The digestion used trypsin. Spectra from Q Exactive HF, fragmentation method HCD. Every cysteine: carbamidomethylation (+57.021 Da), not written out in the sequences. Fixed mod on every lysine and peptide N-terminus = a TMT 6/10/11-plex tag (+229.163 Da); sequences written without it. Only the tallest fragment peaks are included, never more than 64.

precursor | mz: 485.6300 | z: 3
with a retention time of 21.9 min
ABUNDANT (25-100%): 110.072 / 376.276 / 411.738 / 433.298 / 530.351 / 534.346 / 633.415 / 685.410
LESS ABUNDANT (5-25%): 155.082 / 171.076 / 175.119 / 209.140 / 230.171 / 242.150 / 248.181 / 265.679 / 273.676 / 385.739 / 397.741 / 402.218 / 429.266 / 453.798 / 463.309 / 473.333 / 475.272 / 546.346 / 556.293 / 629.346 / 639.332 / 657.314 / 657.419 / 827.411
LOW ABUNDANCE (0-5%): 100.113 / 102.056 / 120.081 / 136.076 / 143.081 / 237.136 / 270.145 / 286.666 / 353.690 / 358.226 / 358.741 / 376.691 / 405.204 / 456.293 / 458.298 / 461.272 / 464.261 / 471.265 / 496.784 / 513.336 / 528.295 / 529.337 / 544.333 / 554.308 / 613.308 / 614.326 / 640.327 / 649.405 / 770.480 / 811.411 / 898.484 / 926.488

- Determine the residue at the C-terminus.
  Residue: lysine (K).

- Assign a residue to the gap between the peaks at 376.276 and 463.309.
  The residue mass of serine (S) is 87.032, which matches the gap of 87.033.

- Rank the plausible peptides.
  GSTPLHVASK
Confidence: near certain

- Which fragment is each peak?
  110.072 → immonium H
209.140 → int HV-CO
230.171 → tag ion
237.136 → int HV
376.276 → y1
385.739 → y5++
411.738 → b6++
461.272 → b7++
463.309 → y2
475.272 → b3
534.346 → y3
633.415 → y4
685.410 → b5
770.480 → y5

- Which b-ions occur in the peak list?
  b3, b5, b6 and b7.

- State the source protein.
  ARF GTPase-activating protein GIT2 (Git2, Q66H91), residues 167 to 176.

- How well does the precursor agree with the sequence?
  The m/z calculates to 485.6292, so the error is +1.6 ppm.

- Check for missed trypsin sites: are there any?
  Missed sites: 0.